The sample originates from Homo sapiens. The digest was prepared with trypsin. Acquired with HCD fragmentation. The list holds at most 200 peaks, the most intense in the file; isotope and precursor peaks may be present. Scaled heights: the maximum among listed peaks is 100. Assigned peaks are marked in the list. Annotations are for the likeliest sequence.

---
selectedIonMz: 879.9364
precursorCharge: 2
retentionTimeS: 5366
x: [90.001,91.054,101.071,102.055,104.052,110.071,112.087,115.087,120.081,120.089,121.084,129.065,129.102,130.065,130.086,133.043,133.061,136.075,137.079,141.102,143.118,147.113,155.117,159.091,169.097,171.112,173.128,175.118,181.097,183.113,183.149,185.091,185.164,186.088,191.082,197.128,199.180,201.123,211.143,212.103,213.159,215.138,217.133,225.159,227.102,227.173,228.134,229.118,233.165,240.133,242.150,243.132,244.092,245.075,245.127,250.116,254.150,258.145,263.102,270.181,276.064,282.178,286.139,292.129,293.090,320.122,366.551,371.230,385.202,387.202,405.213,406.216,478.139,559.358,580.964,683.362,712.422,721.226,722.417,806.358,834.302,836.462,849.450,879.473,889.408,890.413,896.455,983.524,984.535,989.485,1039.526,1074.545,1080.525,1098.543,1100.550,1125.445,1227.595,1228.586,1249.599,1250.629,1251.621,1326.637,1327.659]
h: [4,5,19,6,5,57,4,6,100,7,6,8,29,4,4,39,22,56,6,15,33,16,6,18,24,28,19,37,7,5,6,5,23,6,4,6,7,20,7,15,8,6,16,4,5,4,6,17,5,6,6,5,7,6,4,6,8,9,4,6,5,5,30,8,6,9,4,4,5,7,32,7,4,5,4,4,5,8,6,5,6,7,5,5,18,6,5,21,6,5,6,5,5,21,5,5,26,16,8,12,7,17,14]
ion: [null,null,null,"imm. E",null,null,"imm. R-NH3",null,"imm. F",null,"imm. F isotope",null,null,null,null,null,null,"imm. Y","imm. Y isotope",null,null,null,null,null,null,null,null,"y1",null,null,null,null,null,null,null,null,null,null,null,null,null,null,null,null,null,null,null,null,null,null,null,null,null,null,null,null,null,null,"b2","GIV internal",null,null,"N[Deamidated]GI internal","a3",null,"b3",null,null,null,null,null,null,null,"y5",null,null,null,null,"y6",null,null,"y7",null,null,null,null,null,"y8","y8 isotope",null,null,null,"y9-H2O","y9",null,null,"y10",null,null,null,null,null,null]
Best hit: FN[Deamidated]GIVEDFNYGTLLR (confidence 0.99)
Calculated monoisotopic mass: 1757.8625 Da
Mass error: -2.4 ppm
Matched intensity: 30%
Protein match: Protein PBDC1 (PBDC1, Q9BVG4)
Precursor neutral mass: 1757.858 Da
Residues whose order the peaks leave open: F1-N2, I4-V5, G11-L14